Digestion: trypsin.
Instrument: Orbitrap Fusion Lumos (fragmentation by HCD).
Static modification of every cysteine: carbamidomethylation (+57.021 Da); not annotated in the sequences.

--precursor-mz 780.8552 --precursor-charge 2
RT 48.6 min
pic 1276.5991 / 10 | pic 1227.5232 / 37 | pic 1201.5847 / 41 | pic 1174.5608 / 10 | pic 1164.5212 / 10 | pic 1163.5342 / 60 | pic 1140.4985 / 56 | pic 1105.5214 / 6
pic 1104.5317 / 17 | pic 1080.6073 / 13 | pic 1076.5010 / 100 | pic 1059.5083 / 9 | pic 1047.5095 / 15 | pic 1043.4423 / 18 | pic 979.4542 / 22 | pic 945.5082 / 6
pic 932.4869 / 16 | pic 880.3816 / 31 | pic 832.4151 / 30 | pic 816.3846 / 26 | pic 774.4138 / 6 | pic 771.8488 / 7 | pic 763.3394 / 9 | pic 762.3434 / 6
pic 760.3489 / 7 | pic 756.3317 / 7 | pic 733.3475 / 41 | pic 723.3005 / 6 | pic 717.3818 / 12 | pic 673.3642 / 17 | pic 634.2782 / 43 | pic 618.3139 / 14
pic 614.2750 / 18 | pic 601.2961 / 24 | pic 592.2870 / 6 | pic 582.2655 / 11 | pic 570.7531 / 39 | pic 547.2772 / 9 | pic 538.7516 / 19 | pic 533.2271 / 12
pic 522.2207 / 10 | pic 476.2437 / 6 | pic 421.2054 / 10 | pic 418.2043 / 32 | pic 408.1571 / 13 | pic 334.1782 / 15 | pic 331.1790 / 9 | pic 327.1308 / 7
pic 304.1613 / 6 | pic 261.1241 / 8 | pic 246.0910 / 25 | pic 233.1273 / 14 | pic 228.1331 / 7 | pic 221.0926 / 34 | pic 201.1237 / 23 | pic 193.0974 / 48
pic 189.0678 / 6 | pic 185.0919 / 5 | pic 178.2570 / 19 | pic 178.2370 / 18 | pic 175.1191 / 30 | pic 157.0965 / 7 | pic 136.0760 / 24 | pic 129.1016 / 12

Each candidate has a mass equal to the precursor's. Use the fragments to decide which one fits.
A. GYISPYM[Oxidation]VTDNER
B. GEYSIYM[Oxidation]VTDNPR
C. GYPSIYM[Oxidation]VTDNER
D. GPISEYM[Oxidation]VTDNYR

Select A (GYISPYM[Oxidation]VTDNER).

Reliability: high
Fragment assignments: imm(Y) at 136.0760; SP-CO internal at 157.0965; y1 at 175.1191; SP internal at 185.0919; a2 at 193.0974; IS internal at 201.1237; b2 at 221.0926; PY-CO internal at 233.1273; PY internal at 261.1241; y2 at 304.1613; b3 at 334.1782; PYM[Oxidation] internal at 408.1571; y3 at 418.2043; b4 at 421.2054; y8²⁺ at 522.2207; y4 at 533.2271; y9-CH4SO²⁺ at 538.7516; y9²⁺ at 570.7531; y10-CH4SO²⁺ at 582.2655; y10²⁺ at 614.2750; y5 at 634.2782; PYM[Oxidation]VTD internal at 723.3005; y6 at 733.3475; precursor-H2O²⁺ at 771.8488; y7-CH4SO at 816.3846; y7 at 880.3816; y8 at 1043.4423; y9-CH4SO at 1076.5010; y9 at 1140.4985; y10-CH4SO at 1163.5342; y10 at 1227.5232